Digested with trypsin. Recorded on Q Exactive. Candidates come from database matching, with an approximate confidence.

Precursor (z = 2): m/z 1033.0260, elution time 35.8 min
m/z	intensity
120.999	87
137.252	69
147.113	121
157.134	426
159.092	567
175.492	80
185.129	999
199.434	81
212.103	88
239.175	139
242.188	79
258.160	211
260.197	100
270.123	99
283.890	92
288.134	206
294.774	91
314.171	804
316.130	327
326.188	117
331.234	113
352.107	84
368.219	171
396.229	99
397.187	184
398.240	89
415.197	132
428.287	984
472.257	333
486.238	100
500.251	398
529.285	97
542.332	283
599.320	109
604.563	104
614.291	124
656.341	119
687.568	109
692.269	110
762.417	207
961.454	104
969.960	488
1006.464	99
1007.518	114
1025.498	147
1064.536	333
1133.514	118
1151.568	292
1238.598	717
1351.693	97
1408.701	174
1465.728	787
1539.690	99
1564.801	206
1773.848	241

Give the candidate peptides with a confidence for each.
LEWLGDISSGGSTGYNPALK (90%)

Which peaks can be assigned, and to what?
m/z 147.11: y1
m/z 159.09: imm(W)
m/z 242.19: y2-H2O
m/z 260.20: y2
m/z 331.23: y3
m/z 428.29: y4
m/z 486.24: internal EWLG
m/z 542.33: y5
m/z 599.32: b5
m/z 762.42: y7
m/z 1007.52: y10
m/z 1064.54: y11
m/z 1151.57: y12
m/z 1238.60: y13
m/z 1351.69: y14